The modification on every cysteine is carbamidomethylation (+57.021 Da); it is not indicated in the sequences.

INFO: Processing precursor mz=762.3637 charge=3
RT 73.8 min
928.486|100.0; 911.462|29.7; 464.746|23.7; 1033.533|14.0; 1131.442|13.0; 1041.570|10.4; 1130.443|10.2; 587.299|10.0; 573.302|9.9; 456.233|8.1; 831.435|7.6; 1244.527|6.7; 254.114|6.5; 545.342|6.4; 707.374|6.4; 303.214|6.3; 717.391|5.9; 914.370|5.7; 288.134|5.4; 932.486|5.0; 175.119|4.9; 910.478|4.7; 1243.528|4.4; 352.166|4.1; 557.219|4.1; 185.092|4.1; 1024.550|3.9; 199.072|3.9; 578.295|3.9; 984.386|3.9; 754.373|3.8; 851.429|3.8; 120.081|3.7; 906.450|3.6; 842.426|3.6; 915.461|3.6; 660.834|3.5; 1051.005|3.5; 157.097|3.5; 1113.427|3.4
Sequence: no reliable match

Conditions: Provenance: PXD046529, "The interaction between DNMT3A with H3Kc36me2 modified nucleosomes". Organism(s): Homo sapiens. Conditions of this sample: material: recombinant DNMT3A1 (1-427) in complex with H3Kc36me2 nucleosomes; treatment: EDC/sulfo-NHS cross-linking; extract: gel bands above DNMT3A1 1-427, tryptic digest. Peptides were produced with trypsin as the protease. Spectra from Orbitrap Fusion Lumos.